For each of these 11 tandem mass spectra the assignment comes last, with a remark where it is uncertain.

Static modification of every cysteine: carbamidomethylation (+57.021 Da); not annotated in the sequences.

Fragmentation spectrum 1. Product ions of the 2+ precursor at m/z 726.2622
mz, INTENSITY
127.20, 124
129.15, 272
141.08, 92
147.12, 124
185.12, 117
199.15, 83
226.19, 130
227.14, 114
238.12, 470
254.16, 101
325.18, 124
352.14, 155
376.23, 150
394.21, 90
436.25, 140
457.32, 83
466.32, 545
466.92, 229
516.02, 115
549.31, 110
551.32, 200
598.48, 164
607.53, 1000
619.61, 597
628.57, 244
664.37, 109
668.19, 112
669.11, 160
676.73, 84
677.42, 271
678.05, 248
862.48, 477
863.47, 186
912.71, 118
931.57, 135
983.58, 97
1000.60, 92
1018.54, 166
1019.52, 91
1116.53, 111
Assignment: S(ph)APSS(ph)PTLDCEK
Estimated probability: 98%
PTMs: phosphorylation on S1 and phosphorylation on S5; Measured neutral mass: 1450.510 Da
Peaks accounted for: 147.12 y1 +K; 436.25 y3 +CE; 551.32 y4 +D; 664.37 y5 +L; 862.48 y7 +PT; 1116.53 y9 +SS(ph); 607.53 y10++ +P; 129.15 y1-H2O; 931.57 y8-H3PO4; 466.32 y8-H3PO4++; 1018.54 y9-H3PO4; 141.08 b2-H3PO4; 238.12 b3-H3PO4; 325.18 b4-H3PO4; 669.11 b6-H2O; 677.42 p-H3PO4++; 863.47 y7 isotope; 1019.52 y9-H3PO4 isotope

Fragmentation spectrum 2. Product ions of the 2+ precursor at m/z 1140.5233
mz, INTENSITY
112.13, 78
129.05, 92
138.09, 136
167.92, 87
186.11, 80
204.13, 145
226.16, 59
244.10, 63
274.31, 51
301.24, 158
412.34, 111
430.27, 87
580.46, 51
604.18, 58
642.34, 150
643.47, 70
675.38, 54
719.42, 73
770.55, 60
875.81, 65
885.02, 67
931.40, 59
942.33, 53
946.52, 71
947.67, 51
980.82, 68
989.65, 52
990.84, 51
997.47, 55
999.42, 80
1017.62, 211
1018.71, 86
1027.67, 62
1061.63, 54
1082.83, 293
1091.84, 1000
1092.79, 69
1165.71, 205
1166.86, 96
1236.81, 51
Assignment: KGEGTTTAEAAPATGS(ph)KPDEPGK
Estimated probability: 70%
Other candidates: KGEGTTTAEAAPAT(ph)GSKPDEPGK 30%
The site of the modification is ambiguous.
Measured neutral mass: 2279.032 Da
Peaks accounted for for the first candidate: 204.13 y2 +GK; 301.24 y3 +P; 430.27 y4 +E; 642.34 y6 +PD; 770.55 y7 +K; 675.38 b7; 946.52 b10 +AEA; 1017.62 b11 +A; 129.05 y1-H2O; 412.34 y4-H2O; 997.47 y10-H3PO4; 1165.71 y12-H3PO4; 1236.81 y13-H3PO4; 1027.67 y22-H3PO4++; 167.92 b2-H2O; 999.42 b11-H2O or y21-H3PO4++; 1091.84 p-H3PO4++; 643.47 y6 isotope; 947.67 b10 isotope; 1018.71 b11 isotope; 1166.86 y12-H3PO4 isotope

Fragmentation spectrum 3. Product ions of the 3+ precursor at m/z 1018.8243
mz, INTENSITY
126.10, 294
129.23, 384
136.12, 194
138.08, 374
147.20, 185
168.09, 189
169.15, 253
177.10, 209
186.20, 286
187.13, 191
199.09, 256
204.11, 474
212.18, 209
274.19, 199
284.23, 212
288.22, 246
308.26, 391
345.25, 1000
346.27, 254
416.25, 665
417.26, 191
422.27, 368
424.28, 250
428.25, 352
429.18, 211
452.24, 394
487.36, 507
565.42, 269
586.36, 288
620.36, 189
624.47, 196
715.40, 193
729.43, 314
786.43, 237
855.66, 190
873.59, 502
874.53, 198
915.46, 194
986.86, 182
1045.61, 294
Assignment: unassigned
Measured neutral mass: 3053.451 Da

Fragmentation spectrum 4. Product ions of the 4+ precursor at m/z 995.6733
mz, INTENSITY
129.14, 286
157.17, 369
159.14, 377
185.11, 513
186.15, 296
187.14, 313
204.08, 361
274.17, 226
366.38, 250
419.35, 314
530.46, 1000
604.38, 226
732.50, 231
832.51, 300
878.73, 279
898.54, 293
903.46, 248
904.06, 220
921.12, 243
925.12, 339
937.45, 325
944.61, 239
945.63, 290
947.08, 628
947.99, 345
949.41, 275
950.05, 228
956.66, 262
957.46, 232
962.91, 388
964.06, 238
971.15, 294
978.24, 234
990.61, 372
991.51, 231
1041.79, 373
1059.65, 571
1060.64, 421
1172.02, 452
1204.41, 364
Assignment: no confident match
Measured neutral mass: 3978.664 Da

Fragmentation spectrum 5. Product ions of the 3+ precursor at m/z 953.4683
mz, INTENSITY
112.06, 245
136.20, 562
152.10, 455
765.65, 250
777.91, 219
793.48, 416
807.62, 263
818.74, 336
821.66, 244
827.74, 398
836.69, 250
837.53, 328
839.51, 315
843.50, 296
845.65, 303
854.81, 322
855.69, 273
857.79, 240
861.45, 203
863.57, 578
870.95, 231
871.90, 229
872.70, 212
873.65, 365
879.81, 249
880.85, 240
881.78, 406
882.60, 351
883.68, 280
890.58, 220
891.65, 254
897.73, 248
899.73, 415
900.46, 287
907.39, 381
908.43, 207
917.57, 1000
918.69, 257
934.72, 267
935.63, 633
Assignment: unknown
Measured neutral mass: 2857.383 Da

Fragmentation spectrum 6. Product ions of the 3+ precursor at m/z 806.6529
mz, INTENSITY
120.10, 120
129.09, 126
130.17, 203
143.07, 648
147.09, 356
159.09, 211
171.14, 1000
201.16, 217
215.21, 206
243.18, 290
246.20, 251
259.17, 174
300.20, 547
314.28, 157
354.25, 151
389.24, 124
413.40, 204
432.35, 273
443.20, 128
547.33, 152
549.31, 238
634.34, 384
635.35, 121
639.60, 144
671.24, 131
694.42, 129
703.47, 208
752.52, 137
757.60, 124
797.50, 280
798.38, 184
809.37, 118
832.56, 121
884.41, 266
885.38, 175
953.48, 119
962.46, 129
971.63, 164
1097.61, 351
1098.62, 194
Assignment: VAELEEEQS(ph)QGS(ph)SSYSDWVK
Estimated probability: 75%
Other candidates: VAELEEEQS(ph)QGSS(ph)SYSDWVK 20%
The site of the modification is ambiguous.
Measured neutral mass: 2416.937 Da
Peaks accounted for for the first candidate: 147.09 y1 +K; 246.20 y2 +V; 432.35 y3 +W; 547.33 y4 +D; 634.34 y5 +S; 797.50 y6 +Y; 884.41 y7 +S; 971.63 y8 +S; 171.14 b2 +VA; 300.20 b3 +E; 413.40 b4 +L; 671.24 b6 +EE; 129.09 y1-H2O; 130.17 y1-NH3; 953.48 y8-H2O; 549.31 y10-H3PO4++; 143.07 a2; 159.09 imm. W; 635.35 y5 isotope; 798.38 y6 isotope; 885.38 y7 isotope

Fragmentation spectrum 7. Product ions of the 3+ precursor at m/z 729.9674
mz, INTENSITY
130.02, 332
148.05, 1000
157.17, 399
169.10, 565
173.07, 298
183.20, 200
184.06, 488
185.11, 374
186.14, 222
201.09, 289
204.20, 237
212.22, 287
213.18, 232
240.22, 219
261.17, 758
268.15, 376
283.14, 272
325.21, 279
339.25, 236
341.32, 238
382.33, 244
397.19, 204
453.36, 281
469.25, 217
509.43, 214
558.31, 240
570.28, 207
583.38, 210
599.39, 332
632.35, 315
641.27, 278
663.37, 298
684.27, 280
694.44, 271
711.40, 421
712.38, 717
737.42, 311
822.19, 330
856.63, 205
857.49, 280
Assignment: no reliable match
Measured neutral mass: 2186.880 Da

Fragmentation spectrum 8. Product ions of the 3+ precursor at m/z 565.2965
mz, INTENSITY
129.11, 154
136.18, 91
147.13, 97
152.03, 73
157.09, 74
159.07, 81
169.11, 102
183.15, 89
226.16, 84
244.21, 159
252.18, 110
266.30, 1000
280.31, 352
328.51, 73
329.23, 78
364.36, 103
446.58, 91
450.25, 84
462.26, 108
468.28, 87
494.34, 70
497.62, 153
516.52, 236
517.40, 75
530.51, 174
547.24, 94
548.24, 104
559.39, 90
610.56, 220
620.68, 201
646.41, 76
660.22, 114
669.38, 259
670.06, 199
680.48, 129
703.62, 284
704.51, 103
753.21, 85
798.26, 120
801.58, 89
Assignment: VGSLPLEKGS(ph)PVTTTK
Estimated probability: 98%
PTMs: phosphorylation on S10; Measured neutral mass: 1692.868 Da
Peaks accounted for: 147.13 y1 +K; 450.25 y4 +TTT; 646.41 y6 +PV; 669.38 y12++; 798.26 y15++ +GSL; 157.09 b2 +VG; 244.21 b3 +S; 329.23 a4; 129.11 a2 or y1-H2O; 620.68 y11++ or y12-H3PO4++; 559.39 p-H2O+++

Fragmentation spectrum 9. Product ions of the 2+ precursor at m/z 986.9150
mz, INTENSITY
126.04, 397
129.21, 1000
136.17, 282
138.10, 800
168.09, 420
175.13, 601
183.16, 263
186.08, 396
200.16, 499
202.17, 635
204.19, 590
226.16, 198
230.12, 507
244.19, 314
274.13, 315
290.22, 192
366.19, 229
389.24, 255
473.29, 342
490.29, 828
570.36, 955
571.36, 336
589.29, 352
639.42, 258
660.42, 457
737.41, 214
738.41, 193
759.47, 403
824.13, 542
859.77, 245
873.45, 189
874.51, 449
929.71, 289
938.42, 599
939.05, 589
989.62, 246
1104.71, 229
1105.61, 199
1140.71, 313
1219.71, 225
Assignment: unidentified
Measured neutral mass: 1971.815 Da

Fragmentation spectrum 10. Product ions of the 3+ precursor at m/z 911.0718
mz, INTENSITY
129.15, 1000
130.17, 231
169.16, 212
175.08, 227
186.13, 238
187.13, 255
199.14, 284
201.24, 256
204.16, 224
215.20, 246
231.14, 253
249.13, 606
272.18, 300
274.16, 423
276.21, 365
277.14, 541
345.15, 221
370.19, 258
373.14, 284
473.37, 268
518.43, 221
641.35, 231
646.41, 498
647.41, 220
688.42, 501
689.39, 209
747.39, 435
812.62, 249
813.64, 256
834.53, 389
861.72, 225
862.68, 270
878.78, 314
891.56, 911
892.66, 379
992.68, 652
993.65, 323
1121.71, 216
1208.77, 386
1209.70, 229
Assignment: no peptide assigned
Measured neutral mass: 2730.194 Da

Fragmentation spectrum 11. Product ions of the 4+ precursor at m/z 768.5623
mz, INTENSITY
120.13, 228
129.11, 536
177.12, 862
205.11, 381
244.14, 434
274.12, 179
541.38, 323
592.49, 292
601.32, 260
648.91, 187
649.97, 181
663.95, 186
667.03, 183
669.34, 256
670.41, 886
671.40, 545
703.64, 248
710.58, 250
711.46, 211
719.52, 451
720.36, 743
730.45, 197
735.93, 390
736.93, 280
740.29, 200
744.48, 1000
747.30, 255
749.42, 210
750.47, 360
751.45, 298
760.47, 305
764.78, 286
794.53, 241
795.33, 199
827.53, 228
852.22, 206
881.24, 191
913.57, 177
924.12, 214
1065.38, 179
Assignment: no confident match
Measured neutral mass: 3070.220 Da

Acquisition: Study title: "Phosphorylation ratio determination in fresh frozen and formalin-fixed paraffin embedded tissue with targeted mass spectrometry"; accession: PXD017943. Derived from Homo sapiens. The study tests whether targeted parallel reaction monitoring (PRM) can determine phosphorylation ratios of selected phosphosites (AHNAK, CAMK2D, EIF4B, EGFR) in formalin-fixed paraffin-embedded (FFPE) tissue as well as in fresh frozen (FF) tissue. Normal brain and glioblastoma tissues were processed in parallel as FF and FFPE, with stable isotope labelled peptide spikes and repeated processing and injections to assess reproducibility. Acquired on Orbitrap Fusion Lumos. Low-resolution MS/MS; allow 0.5 m/z on fragment masses.